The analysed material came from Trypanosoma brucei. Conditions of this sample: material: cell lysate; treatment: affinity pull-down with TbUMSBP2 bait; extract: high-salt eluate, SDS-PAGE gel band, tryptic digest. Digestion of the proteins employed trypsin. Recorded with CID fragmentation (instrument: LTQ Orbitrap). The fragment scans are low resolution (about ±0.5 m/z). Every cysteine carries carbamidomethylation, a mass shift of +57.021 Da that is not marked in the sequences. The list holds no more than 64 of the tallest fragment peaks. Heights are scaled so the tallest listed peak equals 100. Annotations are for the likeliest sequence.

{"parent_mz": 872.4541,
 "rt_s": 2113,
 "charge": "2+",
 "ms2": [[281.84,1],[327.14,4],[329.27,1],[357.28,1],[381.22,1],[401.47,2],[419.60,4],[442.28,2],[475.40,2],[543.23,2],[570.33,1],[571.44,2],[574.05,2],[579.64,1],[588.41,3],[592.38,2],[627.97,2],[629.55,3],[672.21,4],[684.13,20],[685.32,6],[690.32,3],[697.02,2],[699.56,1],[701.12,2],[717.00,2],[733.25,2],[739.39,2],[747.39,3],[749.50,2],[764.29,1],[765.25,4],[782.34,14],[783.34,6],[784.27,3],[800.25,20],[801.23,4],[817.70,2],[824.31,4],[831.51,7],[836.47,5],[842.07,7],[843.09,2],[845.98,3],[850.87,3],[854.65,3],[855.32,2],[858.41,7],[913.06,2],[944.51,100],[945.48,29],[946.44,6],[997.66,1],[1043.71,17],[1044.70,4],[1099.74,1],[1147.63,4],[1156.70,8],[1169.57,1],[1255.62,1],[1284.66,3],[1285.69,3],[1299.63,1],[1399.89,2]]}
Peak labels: 944.51: y8, 945.48: y8 isotope, 684.13: b6-NH3, 800.25: b7, 1043.71: y9, 782.34: b7-H2O, 1156.70: y10, 685.32: b6-NH3 isotope, 1044.70: y9 isotope, 801.23: b7 isotope, 327.14: b3-H2O, 1284.66: y11, 588.41: b5, 1285.69: y11 isotope
Candidate: QTDDQLVPVM[+15.9949]EALLR (prob. 90%)
Modified residues: oxidation on M10
Precursor mass error: +3.6 ppm
Intensity explained: 64%
Cleavages seen: 4 of 14
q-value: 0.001
From protein: cysteine--tRNA ligase (Tb06.3A7.350, Q585F2)
Protein positions: 594-608
Species: Trypanosoma brucei
Precursor neutral mass: 1742.894 Da